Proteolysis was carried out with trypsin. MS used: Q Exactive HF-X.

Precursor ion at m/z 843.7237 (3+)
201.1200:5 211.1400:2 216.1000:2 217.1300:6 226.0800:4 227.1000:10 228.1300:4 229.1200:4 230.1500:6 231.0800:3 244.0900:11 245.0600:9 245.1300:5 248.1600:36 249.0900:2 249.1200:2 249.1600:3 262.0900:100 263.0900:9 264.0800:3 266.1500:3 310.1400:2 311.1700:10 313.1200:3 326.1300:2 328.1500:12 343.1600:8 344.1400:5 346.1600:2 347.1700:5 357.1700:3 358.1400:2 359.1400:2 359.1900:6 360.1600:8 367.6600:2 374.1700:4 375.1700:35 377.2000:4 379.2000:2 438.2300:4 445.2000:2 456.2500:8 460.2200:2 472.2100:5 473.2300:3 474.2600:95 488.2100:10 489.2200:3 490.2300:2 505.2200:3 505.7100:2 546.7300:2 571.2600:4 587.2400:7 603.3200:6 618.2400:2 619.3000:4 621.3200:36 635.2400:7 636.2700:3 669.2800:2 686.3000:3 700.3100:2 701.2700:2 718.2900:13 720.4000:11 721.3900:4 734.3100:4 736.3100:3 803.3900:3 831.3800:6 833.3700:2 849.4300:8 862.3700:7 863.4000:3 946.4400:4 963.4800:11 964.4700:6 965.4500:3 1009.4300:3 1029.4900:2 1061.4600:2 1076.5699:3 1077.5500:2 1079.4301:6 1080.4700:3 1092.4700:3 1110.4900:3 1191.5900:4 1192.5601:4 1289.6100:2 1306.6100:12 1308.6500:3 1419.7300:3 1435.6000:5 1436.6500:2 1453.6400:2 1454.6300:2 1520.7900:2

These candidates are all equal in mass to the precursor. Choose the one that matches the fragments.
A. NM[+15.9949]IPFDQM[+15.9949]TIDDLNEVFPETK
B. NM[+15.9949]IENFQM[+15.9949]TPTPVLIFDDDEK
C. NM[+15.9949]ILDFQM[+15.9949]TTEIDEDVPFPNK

A - NM[+15.9949]IPFDQM[+15.9949]TIDDLNEVFPETK. Match counts for b and y ions: 18 for A, 2 for B and 3 for C.

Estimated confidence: near certain
Peaks accounted for:
262.0900 b2
474.2600 y4
621.3200 y5
248.1600 y2
375.1700 b3
328.1500 int(PET)
1306.6100 y11
720.4000 y6
963.4800 y8
311.1700 y5²⁺
245.0600 b2-NH3
849.4300 y7
343.1600 int(DLN)
456.2500 y4-H2O
862.3700 b7
359.1900 y3-H2O
603.3200 y5-H2O
230.1500 y2-H2O
245.1300 int(PF)
1435.6000 b12-H2O
347.1700 a3
734.3100 b6
1191.5900 y10
619.3000 b5
377.2000 y3
374.1700 int(FPE)
946.4400 y8-NH3
229.1200 y4-NH3²⁺
1009.4300 b8
1092.4700 b9-H2O
1076.5699 y9
473.2300 y8-H2O²⁺
231.0800 int(M[+15.9949]T-H2O)
1289.6100 y11-NH3
358.1400 b3-NH3
249.0900 int(M[+15.9949]T)
1029.4900 y17²⁺
310.1400 int(PET-H2O)
490.2300 int(QM[+15.9949]TI)